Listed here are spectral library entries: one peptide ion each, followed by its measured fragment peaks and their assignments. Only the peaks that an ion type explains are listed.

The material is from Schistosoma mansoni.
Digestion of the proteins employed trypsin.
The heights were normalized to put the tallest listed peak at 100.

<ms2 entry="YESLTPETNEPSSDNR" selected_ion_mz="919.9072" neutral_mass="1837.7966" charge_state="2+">
<mz>1245.5311 675.3032 289.1613 1019.4365 136.0757 293.1127 362.1342 265.1178 380.1450 175.1191 1346.5769 302.1716 201.1230 173.1286 1148.4879 1228.5088 227.1025 284.1593 804.3484 272.1352 571.2389 1227.5336 215.1398 1546.6790 658.2806 199.1082 217.0816 199.0712 328.1509 197.1285 244.0922</mz>
<relInt>100 35 21 18 17 16 14 13 10 10 9 7 6 5 5 5 4 4 3 3 3 3 3 3 3 3 2 2 2 2 2</relInt>
<label>"y11" "y6" "y2" "y9" "Y immonium" "b2" "b3-H2O" "a2" "b3" "y1" "y12" "int SLT" "int SL" "int SL-CO" "y10" "y11-NH3" "int PE" "int SLT-H2O" "y7" "y2-NH3" "int PETNE" "y11-H2O" "int LT" "y14" "y6-NH3" "int TP" "int ES" "int ES-H2O" "int TPE" "int LT-H2O" "int NE"</label>
</ms2>
Probability correct: 0.99

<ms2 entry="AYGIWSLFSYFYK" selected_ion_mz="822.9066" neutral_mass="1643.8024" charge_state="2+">
<mz>136.0756 292.1288 207.1125 120.0807 235.1066 233.1642 261.1587 159.0914 147.1124 310.1767 129.1021 457.2469 1054.5255 143.1181 620.3019 854.4047 201.1229 707.3397 398.1682 130.0864 283.1421 311.1381 173.1284 967.4952 171.1126 380.1602 251.1019 1240.5905 591.2946 274.1192</mz>
<relInt>100 91 87 86 75 63 42 36 34 30 29 26 25 25 23 21 21 19 19 13 10 9 9 7 6 6 6 6 5 5</relInt>
<label>"Y immonium" "b3" "a2" "F immonium" "b2" "int LF-CO" "int LF" "W immonium" "y1" "y2" "y1-H2O" "y3" "y8" "int GI-CO" "y4" "y6" "int SL" "y5" "int FSY" "y1-NH3" "int YF-CO" "int YF" "int SL-CO" "y7" "int GI" "int FSY-H2O" "int SY" "y9" "b5" "b3-H2O"</label>
</ms2>
Probability correct: 0.99

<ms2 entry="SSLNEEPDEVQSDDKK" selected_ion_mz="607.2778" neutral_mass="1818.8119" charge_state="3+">
<mz>1160.5424 129.1024 342.1286 592.2938 720.3506 275.2071 703.3265 147.1125 819.4185 948.4626 441.1982 1063.4928 147.0762 1271.5621 175.0714 373.1344 270.1442 130.0863 1142.5338 390.2335 702.3412 930.4546 244.1291</mz>
<relInt>100 38 30 26 24 23 20 18 17 16 15 14 13 13 12 12 10 10 10 9 9 8 8</relInt>
<label>"y10" "y1-H2O" "int EPD" "y5" "y6" "y2" "y6-NH3" "y1" "y7" "y8" "int PDEV" "y9" "a2" "y11-H2O" "b2" "int NEE" "b3-H2O" "y1-NH3" "y10-H2O" "y3" "y6-H2O" "y8-H2O" "y4-H2O++"</label>
</ms2>
Probability correct: 0.99